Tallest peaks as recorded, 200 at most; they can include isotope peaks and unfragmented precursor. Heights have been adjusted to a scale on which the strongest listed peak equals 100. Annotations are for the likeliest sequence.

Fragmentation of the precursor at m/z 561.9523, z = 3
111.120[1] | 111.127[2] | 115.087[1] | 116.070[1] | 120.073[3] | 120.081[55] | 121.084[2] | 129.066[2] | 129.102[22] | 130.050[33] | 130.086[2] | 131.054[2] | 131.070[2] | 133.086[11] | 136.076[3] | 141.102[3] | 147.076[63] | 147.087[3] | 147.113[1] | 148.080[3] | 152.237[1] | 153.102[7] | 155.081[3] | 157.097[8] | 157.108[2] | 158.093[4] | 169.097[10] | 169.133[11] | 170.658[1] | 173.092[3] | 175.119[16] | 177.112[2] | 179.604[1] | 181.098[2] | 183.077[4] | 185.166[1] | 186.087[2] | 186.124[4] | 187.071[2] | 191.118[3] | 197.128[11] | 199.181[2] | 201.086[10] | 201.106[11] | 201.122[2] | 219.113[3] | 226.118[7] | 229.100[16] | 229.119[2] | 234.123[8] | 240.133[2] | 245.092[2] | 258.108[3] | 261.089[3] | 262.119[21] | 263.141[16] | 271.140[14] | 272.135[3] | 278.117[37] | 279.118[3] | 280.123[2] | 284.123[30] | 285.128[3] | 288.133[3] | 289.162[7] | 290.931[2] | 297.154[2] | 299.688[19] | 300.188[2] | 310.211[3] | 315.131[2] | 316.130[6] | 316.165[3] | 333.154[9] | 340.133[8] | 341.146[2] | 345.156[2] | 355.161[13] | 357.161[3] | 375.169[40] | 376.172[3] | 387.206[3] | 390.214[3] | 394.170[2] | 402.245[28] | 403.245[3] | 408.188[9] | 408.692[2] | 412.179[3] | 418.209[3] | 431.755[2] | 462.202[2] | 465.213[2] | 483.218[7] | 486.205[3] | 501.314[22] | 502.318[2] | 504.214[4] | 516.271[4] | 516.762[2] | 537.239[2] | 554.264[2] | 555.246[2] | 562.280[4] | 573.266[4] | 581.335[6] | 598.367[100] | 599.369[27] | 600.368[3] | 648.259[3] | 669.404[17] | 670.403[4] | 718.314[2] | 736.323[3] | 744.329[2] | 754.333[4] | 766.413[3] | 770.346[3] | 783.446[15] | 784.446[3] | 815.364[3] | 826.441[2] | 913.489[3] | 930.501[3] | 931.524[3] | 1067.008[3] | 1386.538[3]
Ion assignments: 598.367 (y5), 120.081 (imm. F), 284.123 (int(PAD)), 402.245 (y3), 599.369 (y5 13C), 501.314 (y4), 299.688 (y5 2+), 669.404 (y6), 175.119 (y1), 783.446 (y7), 355.161 (int(APAD)), 201.086 (b2), 333.154 (int(AFN)), 483.218 (int(PADAGA)), 289.162 (y2), 581.335 (y5-NH3), 183.077 (b2-H2O), 670.403 (y6 13C), 158.093 (y1-NH3), 754.333 (b9), 736.323 (b9-H2O), 310.211 (int(PVI)), 412.179 (int(PADAG)), 272.135 (y2-NH3), 784.446 (y7 13C), 285.128 (int(PAD) 13C), 173.092 (a2), 600.368 (y5 13C2), 766.413 (y7-NH3), 913.489 (y8-NH3), 258.108 (int(ADA)), 403.245 (y3 13C), 300.188 (y5 2+ 13C), 121.084 (imm. F 13C), 502.318 (y4 13C), 555.246 (b6), 315.131 (int(ADAG)), 240.133 (int(AAP)), 157.108 (y1-H2O)
Call: EAAPADAGAFNAPVINR
Match confidence: very high, 99%
Mods: none | Formula: C73H114N22O24 | Protein: cAMP-dependent protein kinase type II-beta regulatory subunit (PRKAR2B, P31323) | Position in protein: 92-108 | Taxon: Homo sapiens | Observed mass: 1682.835 Da | Order not shown by the fragments: E1-A2, A3-D6, A7-A9

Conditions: The sample under study is from Homo sapiens. Precursor fragmentation: HCD.